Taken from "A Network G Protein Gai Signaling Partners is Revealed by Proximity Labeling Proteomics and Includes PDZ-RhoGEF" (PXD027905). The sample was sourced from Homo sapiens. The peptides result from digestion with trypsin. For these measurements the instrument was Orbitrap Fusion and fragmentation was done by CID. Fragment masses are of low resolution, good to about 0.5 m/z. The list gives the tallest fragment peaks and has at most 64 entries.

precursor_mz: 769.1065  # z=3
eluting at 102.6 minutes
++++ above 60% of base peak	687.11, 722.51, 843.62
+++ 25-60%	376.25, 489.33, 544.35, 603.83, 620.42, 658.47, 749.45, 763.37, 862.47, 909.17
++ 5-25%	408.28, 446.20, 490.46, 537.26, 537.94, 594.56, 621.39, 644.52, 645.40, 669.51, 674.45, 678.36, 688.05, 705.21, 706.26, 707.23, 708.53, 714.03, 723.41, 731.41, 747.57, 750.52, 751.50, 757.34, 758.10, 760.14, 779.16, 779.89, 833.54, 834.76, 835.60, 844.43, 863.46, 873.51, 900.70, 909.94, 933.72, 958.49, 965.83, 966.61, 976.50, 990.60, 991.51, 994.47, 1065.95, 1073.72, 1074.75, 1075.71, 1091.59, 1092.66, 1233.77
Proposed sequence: [TMT6plex]-K[TMT6plex]VEEENQGALEMIK[TMT6plex] (very high)
Calculated mass: 2304.2968 Da | Error: +0.4 ppm | Intensity explained: 62% | Bonds covered: 10 of 13 | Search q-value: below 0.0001 | Taxon: Homo sapiens | Order not fixed by the main ion series: K1-E3
Identified fragments:
| m/z | ion |
|---|---|
| 376.25 | y_1+ |
| 408.28 | b_3++ |
| 489.33 | y_2+ |
| 490.46 | y_2+ 13C |
| 537.26 | b_5++ |
| 594.56 | b_6++ |
| 620.42 | y_3+ |
| 621.39 | y_3+ 13C |
| 658.47 | a_2+ or b_7++ |
| 669.51 | b_2-NH3+ |
| 678.36 | b_8-NH3++ or b_8-H2O++ |
| 687.11 | b_8++ |
| 722.51 | b_9++ |
| 731.41 | y_4-H2O+ |
| 749.45 | y_4+ |
| 750.52 | y_4+ 13C |
| 763.37 | precursor-H2O+++ |
| 779.16 | b_10++ |
| 843.62 | b_11++ |
| 862.47 | y_5+ |
| 909.17 | b_12++ |
| 965.83 | b_13++ |
| 990.60 | y_7+ |
| 991.51 | y_7+ 13C |
| 1073.72 | b_5+ |